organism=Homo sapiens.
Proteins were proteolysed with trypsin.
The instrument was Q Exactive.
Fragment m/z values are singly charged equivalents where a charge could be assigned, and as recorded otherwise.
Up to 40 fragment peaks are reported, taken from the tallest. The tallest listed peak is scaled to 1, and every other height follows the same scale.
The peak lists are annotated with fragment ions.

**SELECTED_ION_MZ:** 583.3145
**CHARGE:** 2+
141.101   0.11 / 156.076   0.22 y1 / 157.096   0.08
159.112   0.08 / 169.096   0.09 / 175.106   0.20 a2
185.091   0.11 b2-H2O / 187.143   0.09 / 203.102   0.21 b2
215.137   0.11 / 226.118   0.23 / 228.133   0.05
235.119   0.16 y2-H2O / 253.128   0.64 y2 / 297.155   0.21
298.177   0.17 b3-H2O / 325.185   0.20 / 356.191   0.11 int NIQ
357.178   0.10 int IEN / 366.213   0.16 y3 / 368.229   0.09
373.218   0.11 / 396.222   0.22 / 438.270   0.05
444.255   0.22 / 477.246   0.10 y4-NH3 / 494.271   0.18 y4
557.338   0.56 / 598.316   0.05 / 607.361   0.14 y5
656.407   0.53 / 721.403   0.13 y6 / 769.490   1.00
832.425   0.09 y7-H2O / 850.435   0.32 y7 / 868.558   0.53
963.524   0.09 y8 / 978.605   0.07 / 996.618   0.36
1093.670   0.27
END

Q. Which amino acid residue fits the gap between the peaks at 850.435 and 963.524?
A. That is a gap of 113.089, so it matches leucine or isoleucine (L/I) (residue mass 113.084).

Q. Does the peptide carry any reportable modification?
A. None to report.

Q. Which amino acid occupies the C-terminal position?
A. H, histidine.

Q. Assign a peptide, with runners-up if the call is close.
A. TTIENIQLPH (prob. 99%)

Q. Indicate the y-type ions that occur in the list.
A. y1, y2, y3, y4, y5, y6, y7 and y8.

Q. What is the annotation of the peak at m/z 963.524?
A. The peak at m/z 963.524 comes from y8, that is, the last 8 residues (IENIQLPH), charge 1+.

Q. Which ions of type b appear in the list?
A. b2.